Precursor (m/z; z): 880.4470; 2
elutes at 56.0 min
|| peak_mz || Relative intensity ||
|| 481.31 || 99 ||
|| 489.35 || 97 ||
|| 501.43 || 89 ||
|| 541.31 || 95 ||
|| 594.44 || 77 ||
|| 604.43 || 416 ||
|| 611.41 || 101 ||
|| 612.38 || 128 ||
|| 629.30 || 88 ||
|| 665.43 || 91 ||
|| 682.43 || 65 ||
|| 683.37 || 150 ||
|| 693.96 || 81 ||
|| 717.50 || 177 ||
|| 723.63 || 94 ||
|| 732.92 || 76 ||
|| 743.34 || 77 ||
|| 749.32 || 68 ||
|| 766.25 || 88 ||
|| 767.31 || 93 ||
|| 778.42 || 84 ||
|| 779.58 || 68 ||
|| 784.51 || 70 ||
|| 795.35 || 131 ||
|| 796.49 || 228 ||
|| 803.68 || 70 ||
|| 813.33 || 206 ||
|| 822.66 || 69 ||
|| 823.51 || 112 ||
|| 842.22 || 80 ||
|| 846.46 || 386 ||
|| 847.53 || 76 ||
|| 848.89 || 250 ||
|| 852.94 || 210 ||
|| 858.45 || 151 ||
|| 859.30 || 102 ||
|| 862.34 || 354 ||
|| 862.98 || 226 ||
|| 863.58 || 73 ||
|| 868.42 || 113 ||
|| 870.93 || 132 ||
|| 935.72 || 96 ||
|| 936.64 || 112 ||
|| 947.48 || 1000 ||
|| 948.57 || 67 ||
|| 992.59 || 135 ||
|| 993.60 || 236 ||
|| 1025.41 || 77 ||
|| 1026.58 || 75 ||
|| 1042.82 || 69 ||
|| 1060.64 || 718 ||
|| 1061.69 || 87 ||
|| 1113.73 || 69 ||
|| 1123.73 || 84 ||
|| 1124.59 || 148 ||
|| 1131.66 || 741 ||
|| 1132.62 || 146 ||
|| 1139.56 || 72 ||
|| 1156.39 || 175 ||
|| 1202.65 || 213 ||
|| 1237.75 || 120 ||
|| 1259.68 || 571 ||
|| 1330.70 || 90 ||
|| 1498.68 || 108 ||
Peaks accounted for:
y4 489.35
y6 717.50
y7 846.46
y8 947.48
y10 1202.65
b7 813.33
b13 1498.68
b5-NH3 541.31
b7-H2O 795.35
b7-NH3 796.49
b9-H2O 1025.41
b10-H2O 1124.59
a6 629.30
y7 iso1 847.53
y8 iso1 948.57
Leading candidate: EADKNVRTEVENISR 75%; or LSDNAGATLAEIDQVSR 5%
Precursor neutral mass: 1758.879 Da

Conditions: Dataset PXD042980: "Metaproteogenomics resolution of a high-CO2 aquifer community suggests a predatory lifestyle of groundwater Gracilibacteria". Recorded for this sample: organism: groundwater microbial community; material: filtered groundwater biomass; setting: high-CO2 cold-water geyser groundwater; extract: SDS protein extract, in-gel tryptic digest. The protease here was trypsin. The instrument was LTQ Orbitrap Elite, and the fragmentation method was CID. Low-resolution MS/MS; allow 0.5 m/z on fragment masses.